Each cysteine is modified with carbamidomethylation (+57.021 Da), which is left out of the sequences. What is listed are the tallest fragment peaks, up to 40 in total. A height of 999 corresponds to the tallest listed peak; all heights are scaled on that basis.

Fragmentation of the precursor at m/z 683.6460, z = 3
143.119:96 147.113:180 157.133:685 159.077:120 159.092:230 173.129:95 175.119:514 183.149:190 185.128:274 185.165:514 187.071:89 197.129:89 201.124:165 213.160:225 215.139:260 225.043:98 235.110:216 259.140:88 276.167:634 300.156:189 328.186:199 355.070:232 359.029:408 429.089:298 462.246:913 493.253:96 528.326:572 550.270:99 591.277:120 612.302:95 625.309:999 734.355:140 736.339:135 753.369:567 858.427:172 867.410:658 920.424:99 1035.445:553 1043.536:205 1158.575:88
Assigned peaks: 175.119 is y1 | 276.167 is y2 | 462.246 is y3 | 625.309 is y4 | 753.369 is y5 | 867.410 is y6 | 185.128 is b2 | 493.253 is b5 | 550.270 is b6 | 734.355 is b8 | 920.424 is b10 | 1035.445 is b11 | 259.140 is y2-NH3 | 736.339 is y5-NH3 | 157.133 is a2 | 159.077 is int. SA | 187.071 is int. AD | 159.092 is immonium W
Likeliest peptide: ALNGHGPSADDFNQYWTR
Confidence: secure, 99%
Theoretical neutral mass: 2047.9137 Da
Precursor mass error: +1.2 ppm
Backbone bonds with an ion: 12 of 17
Residues the ladder does not order: A1-L2, N3-H5, P7-S8, A9-D10

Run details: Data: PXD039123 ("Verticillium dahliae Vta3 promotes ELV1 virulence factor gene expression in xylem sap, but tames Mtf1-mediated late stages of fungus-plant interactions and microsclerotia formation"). Species: Verticillium dahliae JR2. Conditions of this sample: strain: JR2; material: mycelium; medium: potato dextrose medium; time: 5 days growth; extract: GFP-Trap pull-down eluate. enzyme=trypsin. Measurements were performed with Q Exactive HF as the instrument. Fragments with a clear isotope pattern were recalculated as singly charged ions.